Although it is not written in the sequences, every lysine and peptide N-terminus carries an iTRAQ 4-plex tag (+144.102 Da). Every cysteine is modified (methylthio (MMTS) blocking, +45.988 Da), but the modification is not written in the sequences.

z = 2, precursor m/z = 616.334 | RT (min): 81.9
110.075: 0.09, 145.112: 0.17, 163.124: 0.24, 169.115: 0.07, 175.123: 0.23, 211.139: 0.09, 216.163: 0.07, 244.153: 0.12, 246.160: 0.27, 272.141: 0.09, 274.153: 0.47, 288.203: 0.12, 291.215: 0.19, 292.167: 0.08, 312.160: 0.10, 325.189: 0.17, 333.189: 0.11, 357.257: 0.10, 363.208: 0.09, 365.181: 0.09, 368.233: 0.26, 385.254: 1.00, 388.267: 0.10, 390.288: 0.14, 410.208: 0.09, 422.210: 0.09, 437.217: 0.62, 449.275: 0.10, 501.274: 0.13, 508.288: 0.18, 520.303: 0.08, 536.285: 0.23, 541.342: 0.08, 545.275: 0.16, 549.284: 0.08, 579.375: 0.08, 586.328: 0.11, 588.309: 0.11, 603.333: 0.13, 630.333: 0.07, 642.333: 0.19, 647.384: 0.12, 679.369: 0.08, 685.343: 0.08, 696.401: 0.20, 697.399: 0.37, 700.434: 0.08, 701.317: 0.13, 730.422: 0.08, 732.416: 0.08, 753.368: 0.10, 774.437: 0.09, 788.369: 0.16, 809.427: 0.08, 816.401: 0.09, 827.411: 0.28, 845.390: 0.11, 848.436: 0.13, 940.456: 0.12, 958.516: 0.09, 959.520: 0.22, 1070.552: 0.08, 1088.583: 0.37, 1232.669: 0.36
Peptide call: EYVPVDPLR - 99%
Modifications: only the fixed ones
Explained intensity: 35%
Cleavages seen: 6 of 8
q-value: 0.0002
Taxon: Acidithiobacillus ferrooxidans
Measured neutral mass: 1230.653 Da
Order taken from the database: P4-V5, L8-R9
What each peak is: 385.25: y(3); 437.22: b(2); 274.15: b(1); 246.16: a(1); 368.23: y(3)-NH3; 536.29: b(3); 696.40: y(6); 508.29: a(3); 145.11: whole tag; 288.20: y(2); 732.42: b(5); 679.37: y(6)-NH3

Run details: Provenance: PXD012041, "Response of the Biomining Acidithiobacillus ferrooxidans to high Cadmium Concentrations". The biological material was derived from Acidithiobacillus ferrooxidans ATCC 53993. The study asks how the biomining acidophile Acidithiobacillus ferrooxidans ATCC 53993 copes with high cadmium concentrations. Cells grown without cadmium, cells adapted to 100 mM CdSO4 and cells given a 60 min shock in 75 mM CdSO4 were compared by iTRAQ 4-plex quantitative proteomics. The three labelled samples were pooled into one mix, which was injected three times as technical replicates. Experimental condition: strain: ATCC 53993; material: cells; itraq mix: control (114), adapted to 100 mM CdSO4 (115), 60 min shock in 75 mM CdSO4 (116). enzyme=trypsin. Mass spectrometer: TripleTOF 5600.